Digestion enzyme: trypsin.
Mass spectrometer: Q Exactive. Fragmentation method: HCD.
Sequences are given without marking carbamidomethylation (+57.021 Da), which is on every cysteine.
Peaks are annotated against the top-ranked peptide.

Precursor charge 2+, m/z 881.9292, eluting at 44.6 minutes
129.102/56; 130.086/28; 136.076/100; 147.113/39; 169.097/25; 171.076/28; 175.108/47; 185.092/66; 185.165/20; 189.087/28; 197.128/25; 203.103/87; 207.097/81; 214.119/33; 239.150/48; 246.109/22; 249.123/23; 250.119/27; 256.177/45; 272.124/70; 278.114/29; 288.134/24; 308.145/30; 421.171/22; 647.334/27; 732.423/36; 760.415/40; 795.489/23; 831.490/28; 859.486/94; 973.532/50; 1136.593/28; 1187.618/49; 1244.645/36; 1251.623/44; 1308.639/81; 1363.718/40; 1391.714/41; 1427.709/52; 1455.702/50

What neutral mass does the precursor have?
The calculation (m/z − 1.00728) × 2 returns 1761.844 Da.

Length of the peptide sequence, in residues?
15 residues long.

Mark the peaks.
mz,ion
136.08,Y immonium
175.11,internal TT-CO
185.09,internal TT-H2O
189.09,y(2)-H2O
203.10,internal TT
207.10,y(2)
214.12,internal VN
239.15,b(2)-NH3
249.12,internal FT
250.12,internal NY-CO
256.18,b(2)
278.11,internal NY
308.15,y(3)
421.17,internal DGFT
647.33,b(5)
732.42,a(6)
760.42,b(6)
795.49,b(7)-CH4SO
831.49,a(7)
859.49,b(7)
973.53,b(8)
1136.59,b(9)
1187.62,b(10)-CH4SO
1244.65,b(11)-CH4SO
1251.62,b(10)
1308.64,b(11)
1391.71,b(12)-CH4SO
1427.71,a(12)
1455.70,b(12)

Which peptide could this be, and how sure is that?
  VRFPM(ox)LVNYDGFTTS (confidence 0.95)

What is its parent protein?
Pyruvate synthase subunit PorA (Pyruvate oxidoreductasealpha chain) (POR) (Pyruvic-ferredoxin oxidoreductase subunit alpha) (COPRO5265_1197, B5Y9Q8, Coprothermobacter proteolyticus), residues 157 to 171.

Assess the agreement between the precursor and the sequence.
Expected m/z 881.9271; deviation +2.4 ppm.

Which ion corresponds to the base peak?
The ion Y immonium accounts for m/z 136.076: the immonium ion of tyrosine.

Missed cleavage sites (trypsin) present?
1; cleavage was missed after R2.